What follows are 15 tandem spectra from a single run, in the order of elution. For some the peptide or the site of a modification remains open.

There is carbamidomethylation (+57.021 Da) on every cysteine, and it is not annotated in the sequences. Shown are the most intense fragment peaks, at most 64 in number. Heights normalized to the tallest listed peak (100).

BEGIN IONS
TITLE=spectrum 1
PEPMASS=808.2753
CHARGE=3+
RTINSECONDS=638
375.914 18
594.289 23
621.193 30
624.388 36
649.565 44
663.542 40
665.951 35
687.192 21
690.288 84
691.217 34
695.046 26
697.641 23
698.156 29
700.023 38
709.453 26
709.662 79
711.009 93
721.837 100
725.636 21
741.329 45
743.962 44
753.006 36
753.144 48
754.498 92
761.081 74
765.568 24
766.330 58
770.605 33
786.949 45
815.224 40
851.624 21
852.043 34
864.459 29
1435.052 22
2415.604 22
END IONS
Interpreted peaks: -
Proposed peptides: no reliable match

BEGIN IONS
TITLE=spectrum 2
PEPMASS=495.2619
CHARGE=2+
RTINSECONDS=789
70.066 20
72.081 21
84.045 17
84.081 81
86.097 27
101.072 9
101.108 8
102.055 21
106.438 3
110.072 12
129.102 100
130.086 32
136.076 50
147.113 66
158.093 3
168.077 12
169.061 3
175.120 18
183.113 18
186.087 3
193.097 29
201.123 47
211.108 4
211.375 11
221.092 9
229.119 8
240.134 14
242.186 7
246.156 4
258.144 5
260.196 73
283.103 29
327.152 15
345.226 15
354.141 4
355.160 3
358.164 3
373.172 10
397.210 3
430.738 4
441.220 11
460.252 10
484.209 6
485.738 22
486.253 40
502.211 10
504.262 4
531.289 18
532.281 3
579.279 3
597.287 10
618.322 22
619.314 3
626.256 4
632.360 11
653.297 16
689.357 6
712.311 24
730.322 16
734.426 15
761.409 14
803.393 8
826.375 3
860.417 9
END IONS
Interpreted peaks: y1 at 147.113, y2 at 260.196, y4 at 504.262, y5 at 632.360, y6 at 761.409, y7^2 at 430.738, b2 at 229.119, b3 at 358.164, b4 at 486.253, b6 at 730.322, y1-18 at 129.102, y1-17 at 130.086, y2-18 at 242.186, b2-18 at 211.108, b5-18 at 597.287, b6-18 at 712.311, b7-17 at 826.375, a1 at 102.055, a2 at 201.123, int. KED-18 at 355.160, int. KED at 373.172, int. EKED at 502.211, imm. V at 72.081, imm. E-18 at 84.045, imm. K-17 at 84.081, imm. L/I at 86.097, imm. K at 101.108
Proposed peptides:
1) EVEKEDIK (fairly confident)
Bonds covered: 6 of 7

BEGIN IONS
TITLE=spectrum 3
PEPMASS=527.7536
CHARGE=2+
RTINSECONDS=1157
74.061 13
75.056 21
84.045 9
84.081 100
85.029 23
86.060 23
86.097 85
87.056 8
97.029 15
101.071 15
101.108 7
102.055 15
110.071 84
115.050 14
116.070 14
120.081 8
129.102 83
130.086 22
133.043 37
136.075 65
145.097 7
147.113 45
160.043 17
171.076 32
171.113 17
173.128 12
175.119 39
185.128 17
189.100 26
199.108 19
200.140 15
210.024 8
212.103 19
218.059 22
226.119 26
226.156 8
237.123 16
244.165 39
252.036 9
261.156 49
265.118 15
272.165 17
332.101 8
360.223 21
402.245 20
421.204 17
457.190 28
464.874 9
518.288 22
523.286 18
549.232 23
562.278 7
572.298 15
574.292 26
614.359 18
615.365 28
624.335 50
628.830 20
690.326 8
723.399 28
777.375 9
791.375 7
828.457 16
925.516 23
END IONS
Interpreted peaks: -
Proposed peptides: no confident match

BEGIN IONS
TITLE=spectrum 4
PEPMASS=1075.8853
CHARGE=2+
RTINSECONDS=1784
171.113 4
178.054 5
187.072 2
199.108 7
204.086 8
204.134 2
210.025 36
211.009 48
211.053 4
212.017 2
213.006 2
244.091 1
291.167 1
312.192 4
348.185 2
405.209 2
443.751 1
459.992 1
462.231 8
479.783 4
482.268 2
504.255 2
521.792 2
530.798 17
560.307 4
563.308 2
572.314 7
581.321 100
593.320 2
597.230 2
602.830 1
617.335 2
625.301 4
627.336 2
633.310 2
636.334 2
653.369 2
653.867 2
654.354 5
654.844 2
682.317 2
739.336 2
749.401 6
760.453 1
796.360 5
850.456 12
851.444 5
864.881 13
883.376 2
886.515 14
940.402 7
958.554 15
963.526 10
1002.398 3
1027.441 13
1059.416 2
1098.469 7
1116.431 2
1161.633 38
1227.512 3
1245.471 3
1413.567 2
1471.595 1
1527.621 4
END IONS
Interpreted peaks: -
Proposed peptides: none found

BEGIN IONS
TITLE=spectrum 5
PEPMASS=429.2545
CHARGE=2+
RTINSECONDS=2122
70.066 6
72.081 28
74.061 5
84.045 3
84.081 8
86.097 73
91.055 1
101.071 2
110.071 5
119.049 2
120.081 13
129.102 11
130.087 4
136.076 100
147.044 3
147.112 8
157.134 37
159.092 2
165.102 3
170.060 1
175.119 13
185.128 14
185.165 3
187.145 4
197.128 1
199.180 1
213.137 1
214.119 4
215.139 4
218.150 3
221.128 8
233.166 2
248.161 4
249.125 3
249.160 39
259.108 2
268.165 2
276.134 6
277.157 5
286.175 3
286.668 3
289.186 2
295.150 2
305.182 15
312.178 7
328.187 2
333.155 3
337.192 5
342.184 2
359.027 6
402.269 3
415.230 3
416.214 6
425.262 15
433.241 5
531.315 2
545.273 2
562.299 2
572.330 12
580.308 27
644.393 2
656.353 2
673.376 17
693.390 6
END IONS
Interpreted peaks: y1 at 175.119, y2 at 312.178, y3 at 425.262, y4 at 572.330, y4^2 at 286.668, y5 at 673.376, y5^2 at 337.192, b2 at 185.128, b3 at 286.175, b4 at 433.241, y2-17 at 295.150, y5-17 at 656.353, y5-18^2 at 328.187, b3-18 at 268.165, b4-18 at 415.230, a2 at 157.134, imm. T at 74.061, imm. L/I at 86.097, imm. H at 110.071, imm. F at 120.081
Proposed peptides:
1) ALTFLHR (leaning)

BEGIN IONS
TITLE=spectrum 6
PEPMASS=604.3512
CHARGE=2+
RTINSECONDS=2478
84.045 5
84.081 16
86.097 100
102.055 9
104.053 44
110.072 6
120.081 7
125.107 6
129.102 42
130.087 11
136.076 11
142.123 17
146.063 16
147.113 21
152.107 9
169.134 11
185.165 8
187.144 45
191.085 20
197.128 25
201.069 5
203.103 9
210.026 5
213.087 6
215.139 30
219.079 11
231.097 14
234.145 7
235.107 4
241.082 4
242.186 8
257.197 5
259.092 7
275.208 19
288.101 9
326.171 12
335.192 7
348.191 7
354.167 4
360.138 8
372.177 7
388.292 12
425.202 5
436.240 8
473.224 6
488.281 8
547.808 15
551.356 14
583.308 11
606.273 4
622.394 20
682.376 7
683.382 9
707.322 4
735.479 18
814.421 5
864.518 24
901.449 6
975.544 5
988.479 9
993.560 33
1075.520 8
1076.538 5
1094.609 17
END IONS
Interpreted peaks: -
Proposed peptides: unassigned

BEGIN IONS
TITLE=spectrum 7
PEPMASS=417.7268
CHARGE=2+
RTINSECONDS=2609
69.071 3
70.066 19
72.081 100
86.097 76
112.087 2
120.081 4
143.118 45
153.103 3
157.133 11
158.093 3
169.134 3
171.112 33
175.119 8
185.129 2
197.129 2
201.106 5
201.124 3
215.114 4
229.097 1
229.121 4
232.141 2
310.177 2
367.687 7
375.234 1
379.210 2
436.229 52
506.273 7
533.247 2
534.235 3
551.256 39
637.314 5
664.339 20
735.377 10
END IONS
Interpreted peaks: y1 at 175.119, y2 at 232.141, y4 at 436.229, y5 at 551.256, y6 at 664.339, y7 at 735.377, b2 at 171.112, y1-17 at 158.093, y2-17 at 215.114, y5-18 at 533.247, y5-17 at 534.235, b2-18 at 153.103, a2 at 143.118, int. AL-28 at 157.133, int. AL at 185.129, imm. V at 72.081, imm. L/I at 86.097, imm. R-17 at 112.087, imm. F at 120.081
Proposed peptides:
1) VALDFGGR (fairly confident)
Bonds covered: 6 of 7

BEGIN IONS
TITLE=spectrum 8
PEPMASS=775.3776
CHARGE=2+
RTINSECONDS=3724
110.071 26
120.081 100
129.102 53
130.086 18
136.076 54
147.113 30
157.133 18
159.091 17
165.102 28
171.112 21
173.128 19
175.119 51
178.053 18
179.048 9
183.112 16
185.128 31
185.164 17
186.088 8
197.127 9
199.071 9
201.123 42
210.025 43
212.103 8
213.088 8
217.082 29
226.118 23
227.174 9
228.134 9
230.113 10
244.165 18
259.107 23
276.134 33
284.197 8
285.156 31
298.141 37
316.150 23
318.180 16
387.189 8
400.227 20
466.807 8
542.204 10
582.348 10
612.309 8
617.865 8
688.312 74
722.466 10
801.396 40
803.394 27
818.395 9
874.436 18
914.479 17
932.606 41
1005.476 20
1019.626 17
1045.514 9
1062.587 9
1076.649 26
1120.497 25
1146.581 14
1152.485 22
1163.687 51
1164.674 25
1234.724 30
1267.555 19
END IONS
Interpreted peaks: y1 at 147.113, y6 at 688.312, y7 at 801.396, y8 at 914.479, y9 at 1045.514, b2 at 276.134, y1-18 at 129.102, y1-17 at 130.086, b2-17 at 259.107, int. PDDVD at 542.204, imm. F at 120.081
Proposed peptides:
1) FQQTMILPDDVDK (fairly confident)
Bonds covered: 6 of 12

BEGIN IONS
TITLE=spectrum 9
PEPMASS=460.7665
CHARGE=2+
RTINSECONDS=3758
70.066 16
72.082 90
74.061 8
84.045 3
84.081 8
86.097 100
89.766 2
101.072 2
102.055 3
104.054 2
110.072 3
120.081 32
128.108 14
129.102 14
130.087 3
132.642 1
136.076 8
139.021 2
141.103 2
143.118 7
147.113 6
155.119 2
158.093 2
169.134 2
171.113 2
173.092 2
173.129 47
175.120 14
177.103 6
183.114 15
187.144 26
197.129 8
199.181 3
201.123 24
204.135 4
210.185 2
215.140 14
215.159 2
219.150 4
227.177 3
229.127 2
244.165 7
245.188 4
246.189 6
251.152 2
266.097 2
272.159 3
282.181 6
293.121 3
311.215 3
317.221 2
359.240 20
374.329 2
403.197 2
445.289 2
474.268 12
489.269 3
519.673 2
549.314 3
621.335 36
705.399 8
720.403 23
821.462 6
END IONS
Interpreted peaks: y1 at 175.120, y3 at 359.240, y4 at 474.268, y5 at 621.335, y6 at 720.403, y7 at 821.462, b2 at 201.123, y1-17 at 158.093, y2-17 at 229.127, b2-18 at 183.114, b3-18 at 282.181, a2 at 173.129, imm. V at 72.082, imm. T at 74.061, imm. L/I at 86.097, imm. F at 120.081
Proposed peptides:
1) VTVFDLAR (fairly confident)
Bonds covered: 6 of 7

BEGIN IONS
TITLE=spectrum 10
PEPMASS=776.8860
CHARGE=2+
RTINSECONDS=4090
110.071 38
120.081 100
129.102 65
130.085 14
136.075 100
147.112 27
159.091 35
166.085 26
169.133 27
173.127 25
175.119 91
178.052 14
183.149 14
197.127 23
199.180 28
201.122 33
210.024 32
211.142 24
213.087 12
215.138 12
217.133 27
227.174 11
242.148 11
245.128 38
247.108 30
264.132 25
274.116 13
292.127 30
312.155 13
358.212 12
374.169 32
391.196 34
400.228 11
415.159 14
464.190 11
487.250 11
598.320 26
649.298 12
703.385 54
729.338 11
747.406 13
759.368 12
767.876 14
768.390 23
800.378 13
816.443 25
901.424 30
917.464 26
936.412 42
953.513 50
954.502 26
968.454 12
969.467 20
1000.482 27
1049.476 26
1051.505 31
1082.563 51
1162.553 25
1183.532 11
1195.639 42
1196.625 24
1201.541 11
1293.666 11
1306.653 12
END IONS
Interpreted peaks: y1 at 147.112, y10 at 936.412, y11 at 1049.476, b2 at 292.127, b3 at 391.196, y1-18 at 129.102, y1-17 at 130.085, b2-18 at 274.116, b3-17 at 374.169, b4-17 at 487.250, a2 at 264.132, precursor-18^2 at 767.876, imm. Y at 136.075
Proposed peptides:
1) QYVLLGDAAAMTDGK (leaning)

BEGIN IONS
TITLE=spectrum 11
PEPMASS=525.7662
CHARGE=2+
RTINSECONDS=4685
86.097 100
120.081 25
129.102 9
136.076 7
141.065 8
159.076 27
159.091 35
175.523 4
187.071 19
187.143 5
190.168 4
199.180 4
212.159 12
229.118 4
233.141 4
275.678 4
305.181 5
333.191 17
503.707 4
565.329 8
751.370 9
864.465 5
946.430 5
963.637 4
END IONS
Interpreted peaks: y2 at 333.191, y6 at 751.370, y7 at 864.465, b2 at 187.071, y1-18 at 129.102, a2 at 159.076, imm. L/I at 86.097, imm. F at 120.081, imm. W at 159.091
Proposed peptides:
1) DALGDFVWK (tentative)

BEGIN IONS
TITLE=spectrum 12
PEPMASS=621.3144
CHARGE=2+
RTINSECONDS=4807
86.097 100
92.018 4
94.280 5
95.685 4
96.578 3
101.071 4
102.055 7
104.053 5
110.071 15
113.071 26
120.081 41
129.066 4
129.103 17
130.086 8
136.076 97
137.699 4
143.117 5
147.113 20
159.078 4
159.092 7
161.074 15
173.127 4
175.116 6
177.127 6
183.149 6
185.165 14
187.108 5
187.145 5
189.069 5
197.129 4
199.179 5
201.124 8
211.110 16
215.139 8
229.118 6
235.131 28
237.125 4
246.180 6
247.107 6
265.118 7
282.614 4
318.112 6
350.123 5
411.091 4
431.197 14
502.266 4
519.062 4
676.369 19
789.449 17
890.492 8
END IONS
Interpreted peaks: y1 at 147.113, y2 at 246.180, y6 at 676.369, y7 at 789.449, y8 at 890.492, b2 at 189.069, y1-18 at 129.103, y1-17 at 130.086, a2 at 161.074, int. TL-28 at 187.145, int. TL-18 at 197.129, int. DI-28 at 201.124, int. TL at 215.139, int. DI at 229.118, int. YT-18 at 247.107, int. YT at 265.118, int. MAD at 318.112, int. LMAD at 431.197, imm. L/I at 86.097, imm. M at 104.053, imm. Y at 136.076
Proposed peptides:
1) GMYTLMADIVK (leaning)

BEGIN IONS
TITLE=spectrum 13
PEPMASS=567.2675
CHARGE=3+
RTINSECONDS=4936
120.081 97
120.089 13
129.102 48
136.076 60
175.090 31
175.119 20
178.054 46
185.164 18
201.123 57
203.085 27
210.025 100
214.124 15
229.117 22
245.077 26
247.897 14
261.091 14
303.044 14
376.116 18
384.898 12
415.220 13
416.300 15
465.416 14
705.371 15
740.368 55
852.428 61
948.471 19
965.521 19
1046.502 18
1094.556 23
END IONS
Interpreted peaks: y3 at 416.300, y5 at 705.371, y6 at 852.428, y7 at 965.521, y8 at 1094.556, b3 at 376.116, y1-18 at 129.102, imm. F at 120.081
Proposed peptides:
1) MDEMVELFCELRK (confident)
Bonds covered: 6 of 12

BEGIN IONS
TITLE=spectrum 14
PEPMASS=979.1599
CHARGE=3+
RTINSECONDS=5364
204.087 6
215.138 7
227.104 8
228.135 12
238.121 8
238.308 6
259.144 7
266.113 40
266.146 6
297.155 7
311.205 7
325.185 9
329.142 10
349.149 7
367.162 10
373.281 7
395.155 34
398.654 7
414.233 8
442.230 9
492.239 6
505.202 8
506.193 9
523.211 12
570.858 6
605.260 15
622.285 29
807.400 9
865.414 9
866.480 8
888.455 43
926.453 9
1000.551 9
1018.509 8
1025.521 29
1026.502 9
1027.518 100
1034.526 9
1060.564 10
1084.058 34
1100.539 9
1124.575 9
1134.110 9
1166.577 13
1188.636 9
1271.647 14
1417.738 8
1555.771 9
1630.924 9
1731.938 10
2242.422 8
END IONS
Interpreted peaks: -
Proposed peptides: no reliable match

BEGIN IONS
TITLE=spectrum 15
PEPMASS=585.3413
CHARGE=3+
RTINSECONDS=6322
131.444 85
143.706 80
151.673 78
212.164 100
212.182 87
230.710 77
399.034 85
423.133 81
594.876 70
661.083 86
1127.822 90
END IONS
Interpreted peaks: -
Proposed peptides: none found

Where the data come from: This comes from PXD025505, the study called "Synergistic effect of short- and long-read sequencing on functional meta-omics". Proteins co-extracted from frozen feces (Qiagen AllPrep, APP buffer precipitation); 1 µg run into one SDS gel band, in-gel reduction, alkylation and trypsin digestion; nanoLC-MS/MS with a 120 min gradient on a Q Exactive HF, data-dependent top-10. Recorded for this sample: organism: human gut metagenome; material: feces; clinical group: healthy; extract: protein fraction from sequential DNA/RNA/protein extraction, in-gel tryptic digest. Proteins were proteolysed with trypsin. For these measurements the instrument was Q Exactive HF.